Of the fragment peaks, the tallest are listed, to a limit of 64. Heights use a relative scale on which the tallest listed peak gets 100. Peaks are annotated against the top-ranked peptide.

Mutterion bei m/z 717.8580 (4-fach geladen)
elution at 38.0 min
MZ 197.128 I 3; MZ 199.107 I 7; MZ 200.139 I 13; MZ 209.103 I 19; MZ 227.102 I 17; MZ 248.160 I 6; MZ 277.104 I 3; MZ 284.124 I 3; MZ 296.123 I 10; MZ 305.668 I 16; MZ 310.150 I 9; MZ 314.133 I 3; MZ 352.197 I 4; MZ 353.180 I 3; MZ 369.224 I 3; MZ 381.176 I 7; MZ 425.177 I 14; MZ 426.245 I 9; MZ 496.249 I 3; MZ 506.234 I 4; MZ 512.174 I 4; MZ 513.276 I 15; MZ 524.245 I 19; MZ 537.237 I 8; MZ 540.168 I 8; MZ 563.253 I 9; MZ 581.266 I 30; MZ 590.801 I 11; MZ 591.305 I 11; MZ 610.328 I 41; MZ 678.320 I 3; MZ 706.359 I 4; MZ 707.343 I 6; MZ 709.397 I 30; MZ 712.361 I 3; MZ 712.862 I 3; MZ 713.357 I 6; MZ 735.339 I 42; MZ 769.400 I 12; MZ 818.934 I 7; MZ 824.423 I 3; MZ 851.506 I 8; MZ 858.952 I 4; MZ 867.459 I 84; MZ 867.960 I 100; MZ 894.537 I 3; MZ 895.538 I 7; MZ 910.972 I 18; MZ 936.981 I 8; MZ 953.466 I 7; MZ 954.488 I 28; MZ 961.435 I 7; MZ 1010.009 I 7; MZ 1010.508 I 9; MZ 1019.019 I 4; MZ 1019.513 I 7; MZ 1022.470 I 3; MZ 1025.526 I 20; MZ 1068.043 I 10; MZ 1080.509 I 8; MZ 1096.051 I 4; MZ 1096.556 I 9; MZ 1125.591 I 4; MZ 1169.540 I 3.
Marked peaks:
369.224,y3
426.245,y4
513.276,y5
610.328,y6
305.668,y6^2+
709.397,y7
824.423,y8
953.466,y9
1169.540,y11
712.862,y13^2+
769.400,y14^2+
818.934,y15^2+
867.459,y16^2+
910.972,y17^2+
954.488,y18^2+
1019.019,y19^2+
1096.051,y21^2+
209.103,b2
310.150,b3
425.177,b4
524.245,b5
581.266,b6
678.320,b7
735.339,b8
961.435,b10
1080.509,b21^2+
352.197,y3-17
496.249,y5-17
858.952,y16-17^2+
1010.009,y19-18^2+
1010.508,y19-17^2+
506.234,b5-18
563.253,b6-18
707.343,a8
713.357,prec-18^4+
197.128,internal PV
199.107,internal PE-28
227.102,internal PE
284.124,internal GPE
296.123,internal PES-18
314.133,internal PES
381.176,internal PGPE
867.960,y16^2+ isotope
1019.513,y19^2+ isotope
1096.556,y21^2+ isotope
Peptide: AHTDVGPGPESSPVLVRTDEDVPSGPPR 99%
Monoisotopic mass: 2867.4050 Da; Error: -0.7 ppm; Backbone bonds with an ion: 22 of 27; Protein: Receptor-type tyrosine-protein phosphatase F (PTPRF, P10586); Organism: Homo sapiens; Neutral mass: 2867.403 Da; Residues whose order the peaks leave open: A1-H2, V16-R17, T18-D19, P26-R28

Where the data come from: Source species: Homo sapiens. Conditioned medium (secretome) from SILAC-labelled POPX2-knockdown and control MDA-MB-231 cells, mixed, fractionated into 10 fractions, digested and analysed by LC-MS/MS on a Q Exactive. The sample: strain: MDA-MB-231; material: conditioned medium (secretome); method: SILAC, Q Exactive. Proteins were digested with trypsin. Dissociation method: HCD.